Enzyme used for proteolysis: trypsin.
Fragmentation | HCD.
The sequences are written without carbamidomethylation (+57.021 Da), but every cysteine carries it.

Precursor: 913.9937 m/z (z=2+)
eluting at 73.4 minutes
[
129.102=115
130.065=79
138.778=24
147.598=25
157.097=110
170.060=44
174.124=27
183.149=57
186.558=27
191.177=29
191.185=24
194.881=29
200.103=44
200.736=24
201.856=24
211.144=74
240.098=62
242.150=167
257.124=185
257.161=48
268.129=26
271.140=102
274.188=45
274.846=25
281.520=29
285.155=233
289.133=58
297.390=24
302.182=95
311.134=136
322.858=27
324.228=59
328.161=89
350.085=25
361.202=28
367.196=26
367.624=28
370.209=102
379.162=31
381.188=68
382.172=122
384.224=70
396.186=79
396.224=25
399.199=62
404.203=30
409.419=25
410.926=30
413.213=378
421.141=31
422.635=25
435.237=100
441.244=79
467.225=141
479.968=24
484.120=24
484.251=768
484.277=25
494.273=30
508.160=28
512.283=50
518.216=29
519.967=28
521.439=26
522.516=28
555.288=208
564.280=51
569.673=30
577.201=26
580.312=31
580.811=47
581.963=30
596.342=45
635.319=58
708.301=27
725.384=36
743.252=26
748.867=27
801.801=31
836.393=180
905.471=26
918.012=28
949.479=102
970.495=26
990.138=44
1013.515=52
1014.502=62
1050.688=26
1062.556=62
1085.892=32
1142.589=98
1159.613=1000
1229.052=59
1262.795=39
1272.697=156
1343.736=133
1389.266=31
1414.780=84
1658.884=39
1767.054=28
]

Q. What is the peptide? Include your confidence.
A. [Carbamyl]-LQQAALPLLSNAECKK [99%]

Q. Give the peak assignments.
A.
1159.613  y10
484.251  b4
413.213  b3
285.155  b2
555.288  b5
257.124  internal-QQ
836.393  y7
1272.697  y11
467.225  b4-NH3
1343.736  y12
129.102  a1
157.097  b1
271.140  internal-QAA
949.479  y8
435.237  y3
1142.589  y10-NH3
328.161  internal-QQA
1414.780  y13
396.186  b3-NH3
211.144  internal-LP
384.224  internal-QAAL
399.199  internal-QQAA
1062.556  y9
324.228  internal-LPL
635.319  y5
289.133  internal-CK
183.149  internal-LP-CO
564.280  y4
257.161  a2
596.342  internal-PLLSNA
200.103  internal-QA
580.312  y10 2+
905.471  p-NH3 2+
268.129  b2-NH3

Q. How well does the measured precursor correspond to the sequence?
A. Theoretical m/z 913.9933; mass error +0.5 ppm.